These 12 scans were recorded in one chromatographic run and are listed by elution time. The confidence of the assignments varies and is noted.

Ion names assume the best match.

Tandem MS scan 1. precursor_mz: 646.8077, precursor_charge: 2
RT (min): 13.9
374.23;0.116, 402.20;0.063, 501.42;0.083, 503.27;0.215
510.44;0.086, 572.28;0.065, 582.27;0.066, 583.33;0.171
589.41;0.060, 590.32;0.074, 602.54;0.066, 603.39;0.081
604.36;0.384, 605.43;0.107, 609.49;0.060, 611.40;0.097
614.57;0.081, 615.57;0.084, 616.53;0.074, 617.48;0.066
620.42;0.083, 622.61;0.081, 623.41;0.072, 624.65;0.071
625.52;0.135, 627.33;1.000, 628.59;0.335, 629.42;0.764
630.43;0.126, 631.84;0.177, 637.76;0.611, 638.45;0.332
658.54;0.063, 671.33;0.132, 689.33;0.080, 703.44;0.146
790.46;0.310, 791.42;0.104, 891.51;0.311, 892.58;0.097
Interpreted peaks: 374.23 [y3], 402.20 [b4], 501.42 [y9-H2O^2+], 503.27 [b5 or y4], 510.44 [y9^2+], 572.28 [b6-H2O], 589.41 [y11^2+], 590.32 [b6], 604.36 [y5], 605.43 [y5 iso1], 637.76 [precursor-H2O^2+], 671.33 [b7-H2O], 689.33 [b7], 703.44 [y6], 790.46 [y7], 791.42 [y7 iso1], 891.51 [y8], 892.58 [y8 iso1]
Peptide call: DSAQTSVTQ[+0.9840]AQR, 80% / DSAQTSVTQAQ[+0.9840]R, 15%
The fragments leave the site open.

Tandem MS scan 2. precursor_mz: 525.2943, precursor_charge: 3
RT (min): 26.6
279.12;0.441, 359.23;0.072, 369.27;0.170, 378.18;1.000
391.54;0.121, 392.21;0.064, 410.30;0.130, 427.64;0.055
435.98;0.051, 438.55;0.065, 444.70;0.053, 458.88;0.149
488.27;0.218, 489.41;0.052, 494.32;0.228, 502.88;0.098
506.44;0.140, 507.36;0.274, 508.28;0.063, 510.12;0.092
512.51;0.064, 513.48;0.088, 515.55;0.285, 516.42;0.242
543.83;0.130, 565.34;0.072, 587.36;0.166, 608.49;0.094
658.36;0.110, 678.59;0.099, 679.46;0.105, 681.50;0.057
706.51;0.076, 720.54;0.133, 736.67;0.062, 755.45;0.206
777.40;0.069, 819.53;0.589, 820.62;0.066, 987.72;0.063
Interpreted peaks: 359.23 [y3], 369.27 [y7-H2O^2+], 378.18 [y7^2+], 410.30 [b8^2+], 427.64 [y8^2+], 458.88 [b9^2+], 488.27 [y4], 489.41 [y4 iso1], 494.32 [b10^2+], 543.83 [b11^2+], 587.36 [y5], 608.49 [b12^2+], 658.36 [y6], 681.50 [y13^2+], 720.54 [b7], 755.45 [y7], 819.53 [b8], 820.62 [b8 iso1], 987.72 [b10]
Peptide call: IVAHAVEVPAVQ[+0.9840]SPR, 99%
Mods: deamidation on Q12
Bond coverage: 7 of 14

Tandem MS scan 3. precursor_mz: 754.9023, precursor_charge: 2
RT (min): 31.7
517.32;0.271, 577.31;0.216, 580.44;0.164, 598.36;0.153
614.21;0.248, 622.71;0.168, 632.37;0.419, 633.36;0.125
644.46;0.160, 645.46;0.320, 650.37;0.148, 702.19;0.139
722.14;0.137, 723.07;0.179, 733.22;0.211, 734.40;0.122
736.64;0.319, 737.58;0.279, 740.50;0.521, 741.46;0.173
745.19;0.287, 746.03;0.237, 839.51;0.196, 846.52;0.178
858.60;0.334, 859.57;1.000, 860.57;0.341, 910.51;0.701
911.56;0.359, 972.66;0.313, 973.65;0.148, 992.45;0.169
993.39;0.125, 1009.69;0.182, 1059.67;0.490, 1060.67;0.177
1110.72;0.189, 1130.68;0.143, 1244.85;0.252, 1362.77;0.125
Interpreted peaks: 517.32 [y4], 632.37 [b6-H2O], 645.46 [y5], 650.37 [b6], 846.52 [b8-H2O], 859.57 [y7], 860.57 [y7 iso1], 972.66 [y8], 973.65 [y8 iso1], 992.45 [b9], 993.39 [b9 iso1], 1059.67 [y9], 1060.67 [y9 iso1], 1130.68 [y10], 1244.85 [y11], 1362.77 [b12]
Peptide call: TYNASITLQQQ[+0.9840]LK, 50% / TYNASITLQQ[+0.9840]QLK, 40%
The fragments leave the site open.

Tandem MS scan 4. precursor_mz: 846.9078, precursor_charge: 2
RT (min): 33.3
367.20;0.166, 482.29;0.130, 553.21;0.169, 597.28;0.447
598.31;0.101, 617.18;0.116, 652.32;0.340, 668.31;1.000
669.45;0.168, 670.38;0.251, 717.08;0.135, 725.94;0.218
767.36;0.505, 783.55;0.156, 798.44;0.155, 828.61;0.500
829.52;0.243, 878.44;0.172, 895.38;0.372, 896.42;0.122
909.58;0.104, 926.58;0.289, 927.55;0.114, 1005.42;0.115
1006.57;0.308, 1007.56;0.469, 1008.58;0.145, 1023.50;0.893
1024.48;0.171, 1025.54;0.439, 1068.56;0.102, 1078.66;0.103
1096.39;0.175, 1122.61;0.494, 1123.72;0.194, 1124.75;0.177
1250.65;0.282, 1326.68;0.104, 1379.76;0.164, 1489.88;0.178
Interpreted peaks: 367.20 [y3], 482.29 [y4], 553.21 [b5-H2O], 597.28 [y5], 598.31 [y5 iso1], 652.32 [b6-H2O], 668.31 [y6], 669.45 [y6 iso1], 670.38 [b6], 717.08 [y13-H2O^2+], 725.94 [y13^2+], 767.36 [y7], 798.44 [b7], 878.44 [y8-NH3], 895.38 [y8], 896.42 [y8 iso1], 926.58 [b8], 927.55 [b8 iso1], 1005.42 [y9-H2O], 1007.56 [b9-H2O], 1008.58 [b9-H2O iso1], 1023.50 [y9], 1024.48 [y9 iso1], 1025.54 [b9], 1068.56 [a10], 1078.66 [b10-H2O], 1122.61 [y10], 1123.72 [y10 iso1], 1250.65 [y11], 1326.68 [b12], 1379.76 [y12]
Peptide call: ELAQ[+0.9840]QVQQVADDYGK, 90% / ELAQQ[+0.9840]VQQVADDYGK, 5%
The fragments leave the site open.
Mods: deamidation on Q4
Bond coverage: 11 of 14

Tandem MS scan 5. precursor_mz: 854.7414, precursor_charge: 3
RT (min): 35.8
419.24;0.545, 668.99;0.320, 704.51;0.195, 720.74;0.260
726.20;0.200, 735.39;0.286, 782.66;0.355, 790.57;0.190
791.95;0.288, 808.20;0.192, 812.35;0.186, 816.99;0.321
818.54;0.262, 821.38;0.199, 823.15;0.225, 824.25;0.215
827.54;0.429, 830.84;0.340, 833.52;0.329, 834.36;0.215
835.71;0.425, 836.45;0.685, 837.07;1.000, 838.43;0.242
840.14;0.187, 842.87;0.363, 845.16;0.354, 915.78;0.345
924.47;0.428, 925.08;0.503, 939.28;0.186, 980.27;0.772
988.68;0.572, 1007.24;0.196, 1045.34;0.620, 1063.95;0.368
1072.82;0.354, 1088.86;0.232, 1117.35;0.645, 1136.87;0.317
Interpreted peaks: 419.24 [y3], 668.99 [y12^2+], 704.51 [y6], 726.20 [y20^3+], 791.95 [b16^2+], 812.35 [b8-H2O], 833.52 [y7], 834.36 [y7 iso1], 838.43 [y15^2+], 924.47 [y17^2+], 988.68 [y18^2+], 1007.24 [b20-H2O^2+], 1045.34 [y19^2+], 1072.82 [b21^2+], 1088.86 [y20^2+], 1117.35 [y21^2+]
Peptide call: ESIGSLQN[+0.9840]GTHTPSTAM[+15.9949]ETAIPFR, 75%

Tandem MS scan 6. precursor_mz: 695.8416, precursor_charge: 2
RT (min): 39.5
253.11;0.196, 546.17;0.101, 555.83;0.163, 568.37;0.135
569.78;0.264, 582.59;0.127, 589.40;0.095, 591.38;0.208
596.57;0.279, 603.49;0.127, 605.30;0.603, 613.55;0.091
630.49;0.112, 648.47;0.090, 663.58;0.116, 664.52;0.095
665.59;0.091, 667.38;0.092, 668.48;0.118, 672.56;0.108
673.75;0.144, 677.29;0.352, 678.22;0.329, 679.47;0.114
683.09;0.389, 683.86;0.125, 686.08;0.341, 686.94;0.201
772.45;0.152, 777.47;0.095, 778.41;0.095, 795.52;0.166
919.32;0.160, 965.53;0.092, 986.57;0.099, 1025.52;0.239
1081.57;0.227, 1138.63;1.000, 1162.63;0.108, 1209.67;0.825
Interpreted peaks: 253.11 [y2], 568.37 [b4], 605.30 [b10^2+], 777.47 [b6-H2O], 795.52 [b6], 986.57 [y8], 1025.52 [b8], 1138.63 [b9], 1209.67 [b10]
Peptide call: KLYYNLDDIAY, 90%
Mods: none
Bond coverage: 6 of 10

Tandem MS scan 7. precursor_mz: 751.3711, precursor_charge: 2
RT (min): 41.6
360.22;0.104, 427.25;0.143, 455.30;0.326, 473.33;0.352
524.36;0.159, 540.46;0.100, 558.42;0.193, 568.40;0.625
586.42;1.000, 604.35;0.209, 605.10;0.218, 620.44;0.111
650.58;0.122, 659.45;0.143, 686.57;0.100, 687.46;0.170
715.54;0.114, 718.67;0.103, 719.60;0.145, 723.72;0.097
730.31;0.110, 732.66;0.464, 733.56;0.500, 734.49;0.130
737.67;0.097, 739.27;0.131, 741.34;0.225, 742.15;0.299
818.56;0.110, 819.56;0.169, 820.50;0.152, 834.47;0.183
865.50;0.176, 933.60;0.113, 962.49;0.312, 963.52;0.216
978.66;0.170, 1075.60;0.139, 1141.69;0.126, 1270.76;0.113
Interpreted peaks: 427.25 [b4], 524.36 [y4], 540.46 [b5], 650.58 [b6-H2O or y10-H2O^2+], 659.45 [y10^2+], 687.46 [y5], 834.47 [y6], 962.49 [y7], 963.52 [y7 iso1], 978.66 [b8], 1075.60 [y8], 1141.69 [b9], 1270.76 [b10]
Peptide call: ALQ[+0.9840]LLQM[+15.9949]YYEGR, 95%
Mods: deamidation on Q3 and oxidation on M7
Bond coverage: 8 of 11

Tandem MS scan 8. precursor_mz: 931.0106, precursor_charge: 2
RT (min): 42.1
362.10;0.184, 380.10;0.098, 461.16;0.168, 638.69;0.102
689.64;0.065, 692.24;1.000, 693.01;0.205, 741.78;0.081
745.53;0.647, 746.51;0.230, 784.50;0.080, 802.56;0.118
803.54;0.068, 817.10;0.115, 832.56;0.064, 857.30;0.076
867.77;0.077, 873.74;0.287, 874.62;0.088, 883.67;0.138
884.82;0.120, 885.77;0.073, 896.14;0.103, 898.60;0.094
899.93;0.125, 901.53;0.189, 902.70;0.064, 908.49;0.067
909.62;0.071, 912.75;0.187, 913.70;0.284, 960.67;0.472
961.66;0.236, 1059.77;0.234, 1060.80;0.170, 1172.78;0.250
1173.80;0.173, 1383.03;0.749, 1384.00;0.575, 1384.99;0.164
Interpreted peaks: 362.10 [b3-H2O], 380.10 [b3], 461.16 [b4-H2O], 692.24 [y13^2+], 741.78 [y14^2+], 745.53 [y7], 746.51 [y7 iso1], 784.50 [b7-H2O], 802.56 [b7], 803.54 [b7 iso1], 873.74 [y8 or y16^2+], 883.67 [b8-H2O], 901.53 [b8], 902.70 [b8 iso1], 960.67 [y9], 961.66 [y9 iso1], 1059.77 [y10], 1060.80 [y10 iso1], 1172.78 [y11], 1173.80 [y11 iso1], 1383.03 [y13], 1384.00 [y13 iso1]
Peptide call: DM[+31.9898]TVPILVSKPPVFTGK, 35%

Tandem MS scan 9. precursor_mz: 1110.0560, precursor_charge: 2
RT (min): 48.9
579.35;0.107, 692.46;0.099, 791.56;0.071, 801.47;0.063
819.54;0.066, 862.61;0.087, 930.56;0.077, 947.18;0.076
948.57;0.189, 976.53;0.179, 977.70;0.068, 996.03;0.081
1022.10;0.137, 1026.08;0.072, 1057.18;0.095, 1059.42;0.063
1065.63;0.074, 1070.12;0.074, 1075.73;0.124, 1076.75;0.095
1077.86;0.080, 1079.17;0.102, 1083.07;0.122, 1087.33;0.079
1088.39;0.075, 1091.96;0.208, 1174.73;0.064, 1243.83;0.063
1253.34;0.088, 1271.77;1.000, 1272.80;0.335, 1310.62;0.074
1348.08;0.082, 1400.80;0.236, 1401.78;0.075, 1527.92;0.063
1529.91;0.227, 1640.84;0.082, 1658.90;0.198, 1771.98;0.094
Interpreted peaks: 579.35 [y5], 692.46 [y6], 801.47 [b8-H2O], 819.54 [b8], 862.61 [y8], 930.56 [b9-H2O], 948.57 [b9], 976.53 [y9], 977.70 [y9 iso1], 1022.10 [y19-H2O^2+], 1065.63 [y20-H2O^2+], 1075.73 [y10], 1076.75 [y10 iso1], 1174.73 [y11], 1243.83 [b12], 1271.77 [y12], 1272.80 [y12 iso1], 1400.80 [y13], 1401.78 [y13 iso1], 1527.92 [b15], 1529.91 [y14], 1640.84 [b16 or y15-H2O], 1658.90 [y15], 1771.98 [y16]
Peptide call: ASAFALQ[+0.9840]EQ[+0.9840]PVVNAVIDDTTK, 98%
Mods: deamidation on Q7 and deamidation on Q9
Bond coverage: 11 of 20

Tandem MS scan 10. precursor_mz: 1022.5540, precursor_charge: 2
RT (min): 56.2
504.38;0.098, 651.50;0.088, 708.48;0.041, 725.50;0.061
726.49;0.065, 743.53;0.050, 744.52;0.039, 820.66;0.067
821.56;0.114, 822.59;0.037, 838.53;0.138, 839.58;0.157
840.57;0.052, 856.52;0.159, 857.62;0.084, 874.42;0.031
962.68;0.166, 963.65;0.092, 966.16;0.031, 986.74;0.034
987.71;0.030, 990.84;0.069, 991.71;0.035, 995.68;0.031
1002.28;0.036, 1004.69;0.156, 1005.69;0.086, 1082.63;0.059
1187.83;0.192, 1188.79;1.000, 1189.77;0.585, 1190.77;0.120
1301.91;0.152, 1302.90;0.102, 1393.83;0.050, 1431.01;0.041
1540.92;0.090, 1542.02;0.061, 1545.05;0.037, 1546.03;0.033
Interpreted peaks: 504.38 [y4], 651.50 [y5], 725.50 [b7-H2O], 726.49 [b7-NH3], 743.53 [b7], 838.53 [b8-H2O], 839.58 [b8-NH3], 840.57 [b8-NH3 iso1], 856.52 [b8], 857.62 [b8 iso1], 962.68 [y8], 963.65 [y8 iso1], 1082.63 [b10], 1188.79 [y10], 1189.77 [y10 iso1], 1301.91 [y11], 1302.90 [y11 iso1], 1393.83 [b13], 1431.01 [y12], 1540.92 [b14], 1542.02 [b14 iso1], 1545.05 [y13], 1546.03 [y13 iso1]
Peptide call: ALLTTNQ[+0.9840]LPQ[+0.9840]PDVFPLFK, 80% / ALLTTN[+0.9840]QLPQ[+0.9840]PDVFPLFK, 15%
The fragments leave the site open.

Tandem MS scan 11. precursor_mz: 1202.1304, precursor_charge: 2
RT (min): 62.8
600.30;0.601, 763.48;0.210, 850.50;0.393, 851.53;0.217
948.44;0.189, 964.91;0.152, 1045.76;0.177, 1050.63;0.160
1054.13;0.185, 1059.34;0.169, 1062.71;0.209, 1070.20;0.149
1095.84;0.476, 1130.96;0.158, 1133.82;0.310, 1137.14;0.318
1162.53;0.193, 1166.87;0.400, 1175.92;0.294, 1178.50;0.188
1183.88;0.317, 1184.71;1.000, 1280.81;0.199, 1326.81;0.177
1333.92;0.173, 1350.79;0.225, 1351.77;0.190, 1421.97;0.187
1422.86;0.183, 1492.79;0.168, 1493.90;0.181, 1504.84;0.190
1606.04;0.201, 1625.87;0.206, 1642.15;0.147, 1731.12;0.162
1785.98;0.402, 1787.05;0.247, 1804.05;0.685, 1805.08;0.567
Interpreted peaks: 600.30 [y6], 763.48 [y7], 850.50 [y8], 851.53 [y8 iso1], 1050.63 [y10], 1350.79 [y13], 1351.77 [y13 iso1], 1421.97 [y14], 1492.79 [y15], 1493.90 [y15 iso1], 1606.04 [y16], 1785.98 [b19-H2O], 1787.05 [b19-H2O iso1], 1804.05 [b19], 1805.08 [b19 iso1]
Peptide call: DLSAAGIGLLAAATQSLSM[+31.9898]PASLGR, 40%

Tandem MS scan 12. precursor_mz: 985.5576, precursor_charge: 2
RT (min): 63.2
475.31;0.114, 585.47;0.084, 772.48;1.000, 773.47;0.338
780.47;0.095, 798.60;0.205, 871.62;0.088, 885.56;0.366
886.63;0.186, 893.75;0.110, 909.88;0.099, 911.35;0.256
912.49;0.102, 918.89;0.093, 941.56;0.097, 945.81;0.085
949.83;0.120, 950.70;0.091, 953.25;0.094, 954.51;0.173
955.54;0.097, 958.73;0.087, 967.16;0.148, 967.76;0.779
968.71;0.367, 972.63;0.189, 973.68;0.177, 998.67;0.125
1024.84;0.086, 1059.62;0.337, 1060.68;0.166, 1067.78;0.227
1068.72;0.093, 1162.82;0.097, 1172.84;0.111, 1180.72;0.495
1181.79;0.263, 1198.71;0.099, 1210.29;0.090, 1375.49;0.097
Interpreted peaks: 475.31 [y4], 772.48 [y7], 773.47 [y7 iso1], 780.47 [b7-H2O], 798.60 [b7], 885.56 [y8], 886.63 [y8 iso1], 972.63 [y9], 998.67 [b9], 1059.62 [y10], 1060.68 [y10 iso1], 1172.84 [y11], 1180.72 [b11-H2O], 1181.79 [b11-H2O iso1], 1198.71 [b11]
Peptide call: Q[+0.9840]IIISEIISSLPSIVNDK, 85%
Mods: deamidation on Q1
Bond coverage: 6 of 17

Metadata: The sample comes from Homo sapiens. The study maps proteins bound to the long non-coding RNA TUG1 in HEK293T cells by CRISPR-guided proximity biotinylation (CARPID) followed by quantitative mass spectrometry, under normal conditions and after camptothecin treatment. MALAT1-targeted CARPID serves as a specificity comparison. The sample: strain: HEK293T; material: cells; treatment: bait: MALAT1-targeting guide RNA; method: CARPID proximity labelling, LC-MS/MS. Enzymatic digestion was performed using trypsin. Expect fragment mass errors of up to 0.5 m/z.